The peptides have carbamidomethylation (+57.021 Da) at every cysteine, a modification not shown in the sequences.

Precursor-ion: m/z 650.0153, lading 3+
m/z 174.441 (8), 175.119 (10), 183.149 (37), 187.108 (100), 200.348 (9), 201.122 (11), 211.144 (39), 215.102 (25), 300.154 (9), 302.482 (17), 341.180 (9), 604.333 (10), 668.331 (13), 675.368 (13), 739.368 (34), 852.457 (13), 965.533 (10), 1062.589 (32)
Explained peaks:
internal IP-28: 183.149
a2: 187.108
internal VT: 201.122
internal IP: 211.144
b2: 215.102
internal VEA: 300.154
y6-64: 604.333
y6: 668.331
y7-64: 675.368
y7: 739.368
y8: 852.457
y9: 965.533
y10: 1062.589
Top hit: DVTGTVEAIPLIASSIM(ox)SK (strong)
Mods: oxidation on M17 | Theoretical neutral mass: 1947.0234 Da | Precursor mass error: +0.3 ppm | Backbone bonds with an ion: 6 of 18 | Precursor neutral mass: 1947.024 Da | Order not fixed by the main ion series: D1-V2, T3-I9, S14-K19

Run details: The origin of the sample is Microbacterium sp. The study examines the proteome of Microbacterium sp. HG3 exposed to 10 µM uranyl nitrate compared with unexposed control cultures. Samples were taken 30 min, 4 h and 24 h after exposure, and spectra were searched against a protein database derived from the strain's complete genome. Conditions of this sample: strain: HG3. Digestion: trypsin. The measurements were made on Q Exactive HF.